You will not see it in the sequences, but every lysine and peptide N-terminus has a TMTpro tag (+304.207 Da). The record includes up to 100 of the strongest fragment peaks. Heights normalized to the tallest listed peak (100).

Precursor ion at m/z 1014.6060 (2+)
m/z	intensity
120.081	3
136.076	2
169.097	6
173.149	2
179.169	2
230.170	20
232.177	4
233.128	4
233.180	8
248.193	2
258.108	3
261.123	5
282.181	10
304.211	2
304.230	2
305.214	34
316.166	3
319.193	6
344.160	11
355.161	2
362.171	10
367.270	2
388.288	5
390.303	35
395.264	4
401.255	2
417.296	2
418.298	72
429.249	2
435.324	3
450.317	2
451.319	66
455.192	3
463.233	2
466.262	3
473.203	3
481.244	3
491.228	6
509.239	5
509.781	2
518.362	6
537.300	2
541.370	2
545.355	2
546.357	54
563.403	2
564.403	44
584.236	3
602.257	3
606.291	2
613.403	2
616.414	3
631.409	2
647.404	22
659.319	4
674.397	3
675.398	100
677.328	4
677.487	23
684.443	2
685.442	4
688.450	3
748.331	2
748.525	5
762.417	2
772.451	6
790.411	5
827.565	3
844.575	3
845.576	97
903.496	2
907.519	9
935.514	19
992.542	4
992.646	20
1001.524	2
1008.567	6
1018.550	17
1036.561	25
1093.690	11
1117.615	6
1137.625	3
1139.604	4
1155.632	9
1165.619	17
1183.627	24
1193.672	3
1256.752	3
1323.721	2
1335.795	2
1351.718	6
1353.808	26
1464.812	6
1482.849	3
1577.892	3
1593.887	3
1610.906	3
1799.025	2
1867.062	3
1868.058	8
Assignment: IQEPYTFPAILK - 99%
Modifications: only the fixed ones
Elemental formula: C85[13C]14H156N16[15N]4O24
Theoretical neutral mass: 2027.1952 Da
Precursor mass error: +1.1 ppm
Species: Mus musculus
Order not fixed by the main ion series: none
Annotated peaks: 120.081 immonium F | 136.076 immonium Y | 169.097 int(PA) | 233.128 int(PY-CO) | 258.108 int(QE) | 261.123 int(PY) | 282.181 int(PAI) | 305.214 intact tag | 316.166 int(FPA) | 344.160 int(PYT-H2O) | 355.161 int(QEP) | 362.171 int(PYT) | 390.303 a1+ | 395.264 int(PAIL) | 418.298 b1+ | 429.249 int(FPAI) | 451.319 y1+ | 509.239 int(PYTF) | 518.362 a2+ | 546.357 b2+ | 564.403 y2+ | 606.291 int(PYTFP) | 647.404 a3+ | 675.398 b3+ | 677.328 int(PYTFPA) | 677.487 y3+ | 748.525 y4+ | 772.451 b4+ | 845.576 y5+ | 907.519 a5+ | 935.514 b5+ | 992.646 y6+ | 1008.567 a6+ | 1018.550 b6-H2O+ | 1036.561 b6+ | 1093.690 y7+ | 1155.632 a7+ | 1165.619 b7-H2O+ | 1183.627 b7+ | 1256.752 y8+ | 1323.721 a9+ | 1335.795 y9-H2O+ | 1351.718 b9+ | 1353.808 y9+ | 1464.812 b10+ | 1482.849 y10+ | 1577.892 b11+ | 1593.887 y11-NH3+ | 1610.906 y11+

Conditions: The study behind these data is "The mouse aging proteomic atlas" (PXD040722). Organism of origin: Mus musculus. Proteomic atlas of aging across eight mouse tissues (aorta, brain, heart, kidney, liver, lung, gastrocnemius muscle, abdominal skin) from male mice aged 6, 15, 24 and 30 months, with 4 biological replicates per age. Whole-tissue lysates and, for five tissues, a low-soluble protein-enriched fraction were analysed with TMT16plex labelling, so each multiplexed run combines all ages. Conditions of this sample: strain: C57BL/6J; genotype: wild type; mixed in run: ages 6, 15, 24 and 30 months. Peptides were produced with trypsin as the protease. Analysis was carried out on Orbitrap Fusion Lumos.